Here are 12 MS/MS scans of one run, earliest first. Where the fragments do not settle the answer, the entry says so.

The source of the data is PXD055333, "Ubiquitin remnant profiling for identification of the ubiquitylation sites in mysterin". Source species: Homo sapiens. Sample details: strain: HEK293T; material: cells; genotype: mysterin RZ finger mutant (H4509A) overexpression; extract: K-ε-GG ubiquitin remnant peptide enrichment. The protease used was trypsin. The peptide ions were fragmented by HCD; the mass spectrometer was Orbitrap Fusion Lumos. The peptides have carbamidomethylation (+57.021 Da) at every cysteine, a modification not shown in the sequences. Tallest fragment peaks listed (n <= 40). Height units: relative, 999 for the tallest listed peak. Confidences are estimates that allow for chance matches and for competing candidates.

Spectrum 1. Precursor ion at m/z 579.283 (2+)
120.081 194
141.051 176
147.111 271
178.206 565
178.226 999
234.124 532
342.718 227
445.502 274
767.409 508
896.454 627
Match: NFESGK(gg)AYK [fairly high, 85%]; alternatively other [very low, 15%]
Labelled peaks: y7 (896.454) | a2 (234.124) | y6 (767.409) | y1 (147.111) | imm F (120.081)

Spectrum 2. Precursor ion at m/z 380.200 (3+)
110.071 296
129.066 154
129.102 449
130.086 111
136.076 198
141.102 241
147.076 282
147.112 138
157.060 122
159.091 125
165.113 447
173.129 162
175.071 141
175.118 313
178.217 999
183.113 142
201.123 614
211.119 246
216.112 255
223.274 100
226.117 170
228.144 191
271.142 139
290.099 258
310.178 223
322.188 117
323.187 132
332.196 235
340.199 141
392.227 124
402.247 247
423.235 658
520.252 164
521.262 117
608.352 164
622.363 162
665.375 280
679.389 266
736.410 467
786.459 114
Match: SSDIAK(gg)TFR [high, 99%]
Labelled peaks: y3 (423.235) | y5 (736.410) | y1 (175.118) | a2 (147.076) | y4 (665.375) | b3 (290.099) | b2 (175.071) | b2-H2O (157.060) | y2 (322.188)

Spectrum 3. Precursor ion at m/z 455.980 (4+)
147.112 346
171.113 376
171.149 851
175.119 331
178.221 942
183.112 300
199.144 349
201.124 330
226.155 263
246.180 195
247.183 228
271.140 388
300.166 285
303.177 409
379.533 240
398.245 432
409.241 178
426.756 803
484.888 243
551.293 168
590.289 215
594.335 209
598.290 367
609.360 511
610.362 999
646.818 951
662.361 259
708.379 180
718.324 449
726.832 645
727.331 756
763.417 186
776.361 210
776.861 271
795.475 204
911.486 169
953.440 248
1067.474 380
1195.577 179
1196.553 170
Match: AVVVCPKDEDYK(gg)QR [low, 50%]; alternatively AVVVCPK(gg)DEDYKQR [low, 45%]
Positional isomers that this scan does not fully resolve.
Labelled peaks under the best match: y9^2 (646.818) | y10^2 M+1 (727.331) | y10^2 (726.832) | y10-NH3^2 (718.324) | y2 (303.177) | y7 (1067.474) | b2 (171.113) | y8^2 (598.290) | y1 (175.119) | y11^2 M+1 (776.861) | y10^3 (484.888) | y11^2 (776.361) | y4 (708.379) | y8 (1195.577)

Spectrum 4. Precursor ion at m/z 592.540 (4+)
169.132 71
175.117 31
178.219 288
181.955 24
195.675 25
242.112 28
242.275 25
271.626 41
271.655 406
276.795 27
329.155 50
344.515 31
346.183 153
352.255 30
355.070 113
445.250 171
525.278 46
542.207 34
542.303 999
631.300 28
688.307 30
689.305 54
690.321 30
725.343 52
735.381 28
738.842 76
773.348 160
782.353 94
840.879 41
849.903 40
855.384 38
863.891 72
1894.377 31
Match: TSAK(gg)EEDAFHFVSYVPVNGR [fairly high, 90%]
Labelled peaks: y5 (542.303) | y5^2 (271.655) | y4 (445.250) | b13-H2O^2 (773.348) | y3 (346.183) | b13^2 (782.353) | b12^2 (738.842) | b14^2 (863.891) | b11^2 (689.305) | y3-NH3 (329.155) | y5-NH3 (525.278) | b14-NH3^2 (855.384) | y1 (175.117) | b5 (631.300) | b3-H2O (242.112)

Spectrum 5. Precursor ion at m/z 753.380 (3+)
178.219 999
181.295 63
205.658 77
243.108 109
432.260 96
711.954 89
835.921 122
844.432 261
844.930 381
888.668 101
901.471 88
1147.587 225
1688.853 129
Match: NQTNLPTENVDK(gg)MNLWVK [low, 60%]; alternatively other [low, 40%]
Labelled peaks: y13^2 M+1 (844.930) | y13^2 (844.432) | y8 (1147.587) | y13-NH3^2 (835.921) | b2 (243.108) | y3 (432.260)

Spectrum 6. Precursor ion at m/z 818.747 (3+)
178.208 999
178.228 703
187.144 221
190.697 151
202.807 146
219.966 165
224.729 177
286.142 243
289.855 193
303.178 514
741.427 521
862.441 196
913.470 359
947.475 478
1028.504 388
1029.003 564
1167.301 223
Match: SPTLYGISHDDLK(gg)GDPLLDQR [fairly high, 90%]
Labelled peaks: y17^2 M+1 (1029.003) | y6 (741.427) | y2 (303.178) | y17^2 (1028.504) | y8 (913.470) | b3 (286.142)

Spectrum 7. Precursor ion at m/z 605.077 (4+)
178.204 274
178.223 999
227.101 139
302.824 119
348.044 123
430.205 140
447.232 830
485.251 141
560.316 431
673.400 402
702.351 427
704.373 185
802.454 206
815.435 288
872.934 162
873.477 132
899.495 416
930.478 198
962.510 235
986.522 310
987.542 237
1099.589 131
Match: MAKEELLFGGK(gg)LSPELLNTGR [high, 99%]
Labelled peaks: y4 (447.232) | y5 (560.316) | b6 (702.351) | y8 (899.495) | y6 (673.400) | y9 (986.522) | b7 (815.435) | b8 (962.510) | y9-NH3^2 (485.251) | y4-NH3 (430.205) | PE internal (227.101)

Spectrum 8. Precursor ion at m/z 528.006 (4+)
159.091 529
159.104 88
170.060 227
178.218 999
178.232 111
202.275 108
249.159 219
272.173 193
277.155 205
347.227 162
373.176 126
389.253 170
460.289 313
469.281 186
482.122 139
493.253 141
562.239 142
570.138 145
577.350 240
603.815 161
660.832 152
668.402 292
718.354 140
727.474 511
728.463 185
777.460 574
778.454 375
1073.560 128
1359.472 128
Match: WLDM(ox)LNNWDKWMAK(gg)K [medium, 80%]; alternatively WLDM(ox)LNNWDKWMAKK(gg) [very low, 10%]
Positional isomers that this scan does not fully resolve.
Labelled peaks under the best match: imm W (159.091) | y3 (460.289) | a2 (272.173) | y2 (389.253) | y8^2 (603.815) | y9^2 (660.832) | b4 (562.239)

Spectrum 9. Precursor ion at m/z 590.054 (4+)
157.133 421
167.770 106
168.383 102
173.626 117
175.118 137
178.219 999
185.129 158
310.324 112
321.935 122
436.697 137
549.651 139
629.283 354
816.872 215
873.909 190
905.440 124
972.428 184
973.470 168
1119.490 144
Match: ALVQSLLAK(gg)EAFDEVDMAHR [fairly high, 90%]
Labelled peaks: a2 (157.133) | y5 (629.283) | y13^2 (816.872) | y8 (972.428) | y16^2 (973.470) | b2 (185.129) | y9 (1119.490) | y1 (175.118)

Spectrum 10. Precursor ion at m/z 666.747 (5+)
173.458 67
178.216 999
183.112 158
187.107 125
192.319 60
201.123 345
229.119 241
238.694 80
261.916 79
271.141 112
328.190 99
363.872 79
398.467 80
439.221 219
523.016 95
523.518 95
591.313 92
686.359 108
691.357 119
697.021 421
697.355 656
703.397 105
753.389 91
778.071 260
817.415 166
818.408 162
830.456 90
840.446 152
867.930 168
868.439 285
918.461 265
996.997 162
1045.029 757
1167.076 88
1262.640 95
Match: EVLDVAAGMIK(gg)PGVTTEEIDHAVHLACIAR [fairly high, 90%]
Labelled peaks: y19^2 (1045.029) | y19^3 M+1 (697.355) | y19^3 (697.021) | a2 (201.123) | b9-H2O (868.439) | y16^2 (918.461) | b2 (229.119) | b4-H2O (439.221) | y15^2 (867.930) | y14^2 (817.415) | y7 (840.446) | y6-NH3 (686.359) | y6 (703.397) | VLD internal (328.190) | y11 (1262.640)

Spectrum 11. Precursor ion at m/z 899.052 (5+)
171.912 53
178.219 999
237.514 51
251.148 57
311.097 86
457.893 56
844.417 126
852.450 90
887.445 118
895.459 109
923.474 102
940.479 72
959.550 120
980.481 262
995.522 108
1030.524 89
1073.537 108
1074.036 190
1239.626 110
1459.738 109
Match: LHNEIVYAVEK(gg)LSKENNSYSVDAAEVTELHVISYEVER [very low, 30%]; alternatively LHNEIVYAVEKLSK(gg)ENNSYSVDAAEVTELHVISYEVER [very low, 30%]; alternatively other [low, 40%]
Positional isomers that this scan does not fully resolve.
Labelled peaks under the best match: y17^2 (980.481) | y19^2 M+1 (1074.036) | y15^2 (887.445) | y7 (895.459) | b25^2 (1459.738) | y19^2 (1073.537) | b8-NH3 (923.474) | b8 (940.479) | b2 (251.148)

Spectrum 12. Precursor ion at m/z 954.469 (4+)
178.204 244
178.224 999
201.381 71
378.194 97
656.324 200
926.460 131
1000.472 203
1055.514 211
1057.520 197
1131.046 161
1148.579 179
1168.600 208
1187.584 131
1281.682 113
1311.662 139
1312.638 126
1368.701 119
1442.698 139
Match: AFITEDKTELYMLFINCLEDSILEK(gg)TSAYSR [fairly high, 90%]
Labelled peaks: y8 (1055.514) | y9 (1168.600) | y16^2 (1000.472) | b11^2 (656.324) | b10 (1148.579) | b11 (1311.662) | b12 (1442.698) | y7 (926.460) | y11 (1368.701) | y10 (1281.682)